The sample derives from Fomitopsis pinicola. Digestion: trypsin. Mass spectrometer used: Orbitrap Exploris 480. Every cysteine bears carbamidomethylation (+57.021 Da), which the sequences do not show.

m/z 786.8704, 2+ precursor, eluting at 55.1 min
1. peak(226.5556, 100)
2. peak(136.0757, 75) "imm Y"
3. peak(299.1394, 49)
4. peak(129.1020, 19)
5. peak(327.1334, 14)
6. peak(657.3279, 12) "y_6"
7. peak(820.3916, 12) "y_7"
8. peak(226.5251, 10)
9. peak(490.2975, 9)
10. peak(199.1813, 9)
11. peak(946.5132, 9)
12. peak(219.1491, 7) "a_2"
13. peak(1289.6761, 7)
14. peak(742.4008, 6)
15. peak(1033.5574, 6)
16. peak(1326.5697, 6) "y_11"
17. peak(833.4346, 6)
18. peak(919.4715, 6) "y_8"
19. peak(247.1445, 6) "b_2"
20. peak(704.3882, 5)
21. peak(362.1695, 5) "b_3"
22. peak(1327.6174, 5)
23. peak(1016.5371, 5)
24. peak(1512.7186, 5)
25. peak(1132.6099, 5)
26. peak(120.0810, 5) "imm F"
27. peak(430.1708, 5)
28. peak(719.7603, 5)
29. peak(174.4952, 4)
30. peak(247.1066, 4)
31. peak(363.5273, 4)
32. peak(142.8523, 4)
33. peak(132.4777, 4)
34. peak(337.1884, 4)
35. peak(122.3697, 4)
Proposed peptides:
#1 FVDEYVYPDAQAR: fairly high
Theoretical neutral mass: 1571.7256 Da
Bonds covered: 5 of 12
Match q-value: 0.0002
Neutral mass: 1571.726 Da
Stretches of unproven order: F1-V2, E4-Y5, P8-R13
Probably mixed in: YYAGWADKIAGQSLEVDNKTK (3+, m/z 786.40): 327.13 is b_2 | 490.30 is y_4 | 704.39 is y_6 | 833.43 is y_7 | 946.51 is y_8